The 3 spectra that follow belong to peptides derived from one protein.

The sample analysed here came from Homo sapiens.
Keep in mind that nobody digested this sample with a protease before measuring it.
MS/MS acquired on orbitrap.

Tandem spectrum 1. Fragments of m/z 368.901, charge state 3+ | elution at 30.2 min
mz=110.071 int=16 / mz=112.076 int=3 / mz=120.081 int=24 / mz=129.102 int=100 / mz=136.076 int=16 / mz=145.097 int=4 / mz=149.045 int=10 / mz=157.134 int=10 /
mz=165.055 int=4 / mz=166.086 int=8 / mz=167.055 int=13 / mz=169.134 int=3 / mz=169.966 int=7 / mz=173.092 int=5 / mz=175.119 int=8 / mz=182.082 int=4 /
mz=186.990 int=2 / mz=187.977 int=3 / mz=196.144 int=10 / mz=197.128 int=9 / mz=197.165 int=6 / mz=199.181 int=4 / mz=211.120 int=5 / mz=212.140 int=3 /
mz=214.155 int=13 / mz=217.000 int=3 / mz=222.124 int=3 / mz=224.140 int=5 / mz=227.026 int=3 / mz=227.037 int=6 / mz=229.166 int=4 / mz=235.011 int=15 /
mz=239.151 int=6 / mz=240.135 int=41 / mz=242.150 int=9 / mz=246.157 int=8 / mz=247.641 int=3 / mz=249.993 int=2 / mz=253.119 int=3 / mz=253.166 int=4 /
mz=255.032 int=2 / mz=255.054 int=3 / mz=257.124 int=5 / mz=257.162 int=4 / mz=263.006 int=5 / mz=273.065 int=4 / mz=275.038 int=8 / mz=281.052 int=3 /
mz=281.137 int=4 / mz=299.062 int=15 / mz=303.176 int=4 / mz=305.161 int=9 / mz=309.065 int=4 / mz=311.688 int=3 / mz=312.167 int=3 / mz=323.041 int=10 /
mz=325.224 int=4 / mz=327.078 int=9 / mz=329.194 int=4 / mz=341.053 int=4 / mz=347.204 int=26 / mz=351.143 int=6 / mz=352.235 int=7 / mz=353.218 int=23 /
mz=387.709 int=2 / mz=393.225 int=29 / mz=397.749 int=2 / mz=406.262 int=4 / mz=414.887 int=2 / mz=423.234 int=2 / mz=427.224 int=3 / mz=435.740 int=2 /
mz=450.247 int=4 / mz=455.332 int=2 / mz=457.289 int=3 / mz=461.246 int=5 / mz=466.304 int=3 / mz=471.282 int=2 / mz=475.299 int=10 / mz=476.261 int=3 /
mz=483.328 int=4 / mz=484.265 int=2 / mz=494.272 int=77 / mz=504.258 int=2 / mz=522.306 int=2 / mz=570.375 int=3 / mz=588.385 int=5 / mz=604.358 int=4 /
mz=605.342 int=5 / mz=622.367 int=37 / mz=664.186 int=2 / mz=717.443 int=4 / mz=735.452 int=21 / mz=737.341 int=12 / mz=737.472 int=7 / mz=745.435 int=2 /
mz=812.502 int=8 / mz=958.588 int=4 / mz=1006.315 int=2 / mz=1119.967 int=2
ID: KQIIKTARF - firm, 99%
Assigned peaks: 120.081 [b2-18(2+)] | 166.086 [y1] | 229.166 [a2] | 239.151 [b2-18] | 240.135 [b2-17] | 247.641 [y4(2+)] | 257.162 [b2] | 303.176 [y5-17(2+)] | 305.161 [y2-17] | 311.688 [y5(2+)] | 329.194 [TAR internal] | 352.235 [b3-18] | 353.218 [b3-17] | 393.225 [y3] | 455.332 [a4] | 457.289 [KTAR internal] | 466.304 [b4-17] | 476.261 [y4-18] | 483.328 [b4] | 494.272 [y4] | 604.358 [y5-18] | 605.342 [y5-17] | 622.367 [y5] | 717.443 [y6-18] | 735.452 [y6] | 958.588 [y8-18]

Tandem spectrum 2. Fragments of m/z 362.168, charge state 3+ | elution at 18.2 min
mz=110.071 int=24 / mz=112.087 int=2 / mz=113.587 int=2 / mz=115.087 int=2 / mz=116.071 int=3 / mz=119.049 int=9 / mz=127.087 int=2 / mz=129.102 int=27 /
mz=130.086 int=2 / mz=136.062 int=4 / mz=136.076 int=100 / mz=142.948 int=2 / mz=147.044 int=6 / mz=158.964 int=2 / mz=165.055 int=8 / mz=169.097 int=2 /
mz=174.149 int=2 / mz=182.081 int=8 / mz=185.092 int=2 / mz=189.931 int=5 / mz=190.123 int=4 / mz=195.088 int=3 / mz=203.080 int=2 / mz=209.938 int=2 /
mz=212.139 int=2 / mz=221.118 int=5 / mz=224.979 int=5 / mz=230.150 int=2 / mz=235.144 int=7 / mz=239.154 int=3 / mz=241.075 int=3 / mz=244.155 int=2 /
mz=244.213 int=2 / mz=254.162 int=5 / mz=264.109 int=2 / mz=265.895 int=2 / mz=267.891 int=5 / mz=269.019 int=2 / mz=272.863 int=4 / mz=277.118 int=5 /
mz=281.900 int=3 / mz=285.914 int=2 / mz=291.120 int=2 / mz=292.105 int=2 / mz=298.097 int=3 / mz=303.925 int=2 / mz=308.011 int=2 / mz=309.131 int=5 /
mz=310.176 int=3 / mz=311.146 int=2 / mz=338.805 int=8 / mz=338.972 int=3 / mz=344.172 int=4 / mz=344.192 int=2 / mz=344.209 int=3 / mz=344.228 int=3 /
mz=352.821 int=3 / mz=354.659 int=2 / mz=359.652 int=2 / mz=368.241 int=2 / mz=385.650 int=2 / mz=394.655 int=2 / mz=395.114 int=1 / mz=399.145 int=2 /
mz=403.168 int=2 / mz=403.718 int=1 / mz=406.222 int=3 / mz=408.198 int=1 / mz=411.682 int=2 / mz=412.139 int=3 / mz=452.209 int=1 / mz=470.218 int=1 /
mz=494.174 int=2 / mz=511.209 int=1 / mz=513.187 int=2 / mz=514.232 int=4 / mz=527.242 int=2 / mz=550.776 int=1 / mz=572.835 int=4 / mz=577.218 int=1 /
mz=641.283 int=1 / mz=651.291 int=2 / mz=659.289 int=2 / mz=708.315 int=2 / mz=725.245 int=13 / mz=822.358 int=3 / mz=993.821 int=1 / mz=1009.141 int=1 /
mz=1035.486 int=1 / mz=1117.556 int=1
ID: YVNGHCTKY - firm, 99%
Assigned peaks: 110.071 [imm H] | 136.076 [imm Y] | 182.081 [y1] | 235.144 [a2] | 298.097 [GHC internal] | 309.131 [NGH internal] | 310.176 [y2] | 354.659 [y6(2+)] | 399.145 [GHCT internal] | 403.168 [y7-17(2+)] | 408.198 [VNGH internal] | 411.682 [y7(2+)] | 412.139 [NGHC internal] | 452.209 [b8(2+)] | 470.218 [HCTK internal] | 514.232 [y4] | 651.291 [y5] | 708.315 [y6] | 822.358 [y7]

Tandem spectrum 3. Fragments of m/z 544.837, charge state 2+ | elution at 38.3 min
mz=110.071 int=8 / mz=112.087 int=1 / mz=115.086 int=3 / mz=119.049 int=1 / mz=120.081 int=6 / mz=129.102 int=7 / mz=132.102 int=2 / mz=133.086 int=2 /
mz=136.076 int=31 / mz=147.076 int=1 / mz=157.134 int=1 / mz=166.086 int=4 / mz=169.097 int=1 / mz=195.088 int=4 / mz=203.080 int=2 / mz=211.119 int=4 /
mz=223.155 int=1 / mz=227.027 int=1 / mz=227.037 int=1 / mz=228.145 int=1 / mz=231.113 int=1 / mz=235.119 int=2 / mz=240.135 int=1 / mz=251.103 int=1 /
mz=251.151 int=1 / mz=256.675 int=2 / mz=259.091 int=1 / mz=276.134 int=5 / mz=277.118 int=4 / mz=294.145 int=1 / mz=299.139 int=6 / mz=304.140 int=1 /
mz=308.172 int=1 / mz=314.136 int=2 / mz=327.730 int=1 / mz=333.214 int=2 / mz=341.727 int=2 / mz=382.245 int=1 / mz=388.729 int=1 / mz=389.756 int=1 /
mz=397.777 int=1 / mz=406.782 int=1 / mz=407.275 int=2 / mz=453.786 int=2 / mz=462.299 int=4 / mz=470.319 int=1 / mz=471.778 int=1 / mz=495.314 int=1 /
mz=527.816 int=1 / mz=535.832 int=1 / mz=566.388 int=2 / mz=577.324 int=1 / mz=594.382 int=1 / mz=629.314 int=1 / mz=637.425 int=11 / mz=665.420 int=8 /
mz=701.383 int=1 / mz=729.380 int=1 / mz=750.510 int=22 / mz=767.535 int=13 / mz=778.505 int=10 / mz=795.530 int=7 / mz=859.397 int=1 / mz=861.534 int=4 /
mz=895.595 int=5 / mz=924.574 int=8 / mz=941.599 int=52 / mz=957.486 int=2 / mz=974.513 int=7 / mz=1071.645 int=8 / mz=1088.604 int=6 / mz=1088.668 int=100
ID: ARKRVAIQF - firm, 99%
Assigned peaks: 112.087 [imm R-17] | 120.081 [imm F] | 166.086 [y1] | 211.119 [b2-17] | 228.145 [b2] | 256.675 [b4(2+)] | 276.134 [y2-18] | 277.118 [y2-17] | 294.145 [y2] | 333.214 [b6-17(2+)] | 341.727 [b6(2+)] | 389.756 [b7-17(2+)] | 453.786 [b8-17(2+)] | 462.299 [b8(2+)] | 495.314 [b4-17] | 535.832 [parent-18(2+)] | 594.382 [b5-17] | 665.420 [b6-17] | 767.535 [a7] | 778.505 [b7-17] | 795.530 [b7] | 861.534 [y7] | 1088.668 [parent]

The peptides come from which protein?
Sphingosine-1-phosphate lyase 1 (SGPL1, O95470).

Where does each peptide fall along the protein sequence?
YVNGHCTKY (29-37), KQIIKTARF (421-429), ARKRVAIQF (492-500).

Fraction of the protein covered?
27 out of 568 residues (5%).